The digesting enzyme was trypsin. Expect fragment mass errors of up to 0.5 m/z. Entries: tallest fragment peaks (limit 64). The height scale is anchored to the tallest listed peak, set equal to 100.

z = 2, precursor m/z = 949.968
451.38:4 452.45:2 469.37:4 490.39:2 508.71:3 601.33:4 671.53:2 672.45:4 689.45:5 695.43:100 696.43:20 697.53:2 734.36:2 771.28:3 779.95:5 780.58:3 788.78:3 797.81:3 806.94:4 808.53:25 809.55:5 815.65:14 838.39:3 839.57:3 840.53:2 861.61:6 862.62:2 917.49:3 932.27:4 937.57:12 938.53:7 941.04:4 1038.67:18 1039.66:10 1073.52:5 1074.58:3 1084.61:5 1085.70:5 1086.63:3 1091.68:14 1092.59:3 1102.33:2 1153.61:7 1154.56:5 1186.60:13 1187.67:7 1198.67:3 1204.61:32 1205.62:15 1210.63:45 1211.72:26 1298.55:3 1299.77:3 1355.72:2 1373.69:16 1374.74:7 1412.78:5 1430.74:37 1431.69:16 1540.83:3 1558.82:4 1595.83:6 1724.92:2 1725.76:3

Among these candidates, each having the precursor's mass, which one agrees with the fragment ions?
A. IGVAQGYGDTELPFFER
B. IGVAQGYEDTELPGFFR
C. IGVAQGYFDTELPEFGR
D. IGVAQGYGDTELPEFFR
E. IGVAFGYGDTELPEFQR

The peptide is IGVAQGYGDTELPFFER (A). Match counts for b and y ions: 19 for A, 9 for B, 10 for C, 17 for D and 4 for E.

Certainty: very strong
Labelled peaks: 469.37: b5; 671.53: b7-H2O; 672.45: b7-NH3; 689.45: b7; 695.43: y5; 696.43: y5 isotope; 779.95: y13++; 808.53: y6; 809.55: y6 isotope; 815.65: y14++; 861.61: b9; 862.62: b9 isotope; 937.57: y7; 938.53: y7 isotope; 941.04: precursor-H2O++; 1038.67: y8; 1039.66: y8 isotope; 1073.52: b11-H2O; 1091.68: b11; 1092.59: b11 isotope; 1153.61: y9; 1154.56: y9 isotope; 1186.60: b12-H2O; 1204.61: b12; 1205.62: b12 isotope; 1210.63: y10; 1211.72: y10 isotope; 1355.72: y11-H2O; 1373.69: y11; 1374.74: y11 isotope; 1412.78: y12-H2O; 1430.74: y12; 1431.69: y12 isotope; 1540.83: y13-H2O; 1558.82: y13; 1595.83: b15; 1724.92: b16; 1725.76: b16 isotope